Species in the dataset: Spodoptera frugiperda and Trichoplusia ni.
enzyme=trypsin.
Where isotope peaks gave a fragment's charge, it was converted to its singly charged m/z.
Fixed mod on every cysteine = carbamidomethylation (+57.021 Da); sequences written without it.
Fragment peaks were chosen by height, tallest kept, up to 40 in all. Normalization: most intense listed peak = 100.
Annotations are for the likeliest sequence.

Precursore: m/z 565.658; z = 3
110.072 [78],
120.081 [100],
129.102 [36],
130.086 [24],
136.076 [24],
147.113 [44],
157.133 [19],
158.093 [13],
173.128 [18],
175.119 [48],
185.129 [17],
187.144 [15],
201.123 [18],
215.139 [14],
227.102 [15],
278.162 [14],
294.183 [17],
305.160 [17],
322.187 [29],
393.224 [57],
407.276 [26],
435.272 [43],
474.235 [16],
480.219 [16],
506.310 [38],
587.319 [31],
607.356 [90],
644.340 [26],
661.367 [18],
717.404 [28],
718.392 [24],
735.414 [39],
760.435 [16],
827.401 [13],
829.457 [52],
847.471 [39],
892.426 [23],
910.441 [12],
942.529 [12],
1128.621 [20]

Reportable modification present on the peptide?
None.

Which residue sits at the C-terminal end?
Arginine [R].

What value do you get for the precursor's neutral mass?
1693.952 Da, from (m/z − 1.00728) × 3.

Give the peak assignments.
ion	m/z
imm(H)	110.072
imm(F)	120.081
a2+	157.133
y1-NH3+	158.093
int(SL-CO)	173.128
y1+	175.119
b2+	185.129
int(TL-CO)	187.144
int(SL)	201.123
int(TL)	215.139
int(PE)	227.102
y2-NH3+	305.160
y2+	322.187
y3+	393.224
a4+	407.276
b4+	435.272
y4+	506.310
y5+	607.356
b6+	661.367
y6-H2O+	717.404
y6-NH3+	718.392
y6+	735.414
b7+	760.435
b8-H2O+	829.457
b8+	847.471

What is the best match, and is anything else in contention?
- LALHPEVSLQTLAFR, very strong

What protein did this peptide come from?
Gamma-tubulin complex component 3 homolog (LOC118262408, A0A9R0EXH7, Spodoptera frugiperda), residues 777 to 791 (other genes whose proteins hold it: 1).

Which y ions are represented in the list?
y1, y2, y3, y4, y5 and y6.

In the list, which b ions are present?
b2, b4, b6, b7 and b8.